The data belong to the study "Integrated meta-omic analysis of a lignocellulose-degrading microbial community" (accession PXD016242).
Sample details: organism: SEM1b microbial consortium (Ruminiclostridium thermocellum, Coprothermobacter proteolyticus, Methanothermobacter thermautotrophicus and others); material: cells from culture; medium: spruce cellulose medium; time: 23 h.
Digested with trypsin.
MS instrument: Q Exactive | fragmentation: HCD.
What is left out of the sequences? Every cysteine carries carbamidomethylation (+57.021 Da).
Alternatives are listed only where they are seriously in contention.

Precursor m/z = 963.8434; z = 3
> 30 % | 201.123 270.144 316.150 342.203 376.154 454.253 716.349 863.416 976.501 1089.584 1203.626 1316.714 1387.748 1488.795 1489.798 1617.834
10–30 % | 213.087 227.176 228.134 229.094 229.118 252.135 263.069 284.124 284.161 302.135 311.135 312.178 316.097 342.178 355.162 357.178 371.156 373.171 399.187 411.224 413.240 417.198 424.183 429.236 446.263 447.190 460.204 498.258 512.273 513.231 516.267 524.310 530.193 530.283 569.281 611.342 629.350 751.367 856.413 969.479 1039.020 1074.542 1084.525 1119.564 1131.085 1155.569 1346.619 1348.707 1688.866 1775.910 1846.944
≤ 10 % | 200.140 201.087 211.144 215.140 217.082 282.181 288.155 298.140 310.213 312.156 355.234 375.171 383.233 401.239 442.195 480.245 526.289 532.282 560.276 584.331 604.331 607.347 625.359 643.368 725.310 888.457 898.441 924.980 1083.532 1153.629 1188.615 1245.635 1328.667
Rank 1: VTSLDLLATEASAETALNILFFDAAHR [high, 99%]
Modified residues: none; Calculated mass: 2888.4920 Da; Precursor error: +5.7 ppm; Intensity explained: 65%; Source protein: General secretion pathway protein E (epsE, B5Y9C5); Species: Coprothermobacter proteolyticus
Interpreted peaks: 312.178 y2; 454.253 y4; 569.281 y5; 716.349 y6; 863.416 y7; 976.501 y8; 1089.584 y9; 1203.626 y10; 1316.714 y11; 1387.748 y12; 1488.795 y13; 1617.834 y14; 1688.866 y15; 1775.910 y16; 888.457 y16²⁺; 1846.944 y17; 1039.020 y19²⁺; 1074.542 y20²⁺; 1131.085 y21²⁺; 201.123 b2; 288.155 b3; 401.239 b4; 516.267 b5; 629.350 b6; 480.245 y8-NH3²⁺; 270.144 b3-H2O; 383.233 b4-H2O; 498.258 b5-H2O; 611.342 b6-H2O; 200.140 internal-LN-CO; 201.087 internal-EA; 227.176 internal-LL; 228.134 internal-LN; 229.118 internal-LD; 284.124 internal-ATE-H2O; 298.140 internal-SLD-H2O; 302.135 internal-ATE; 316.150 internal-SLD; 342.203 internal-LDL; 373.171 internal-ATEA; 413.240 internal-DLLA; 417.198 internal-TSLD; 429.236 internal-SLDL; 1489.798 y13+i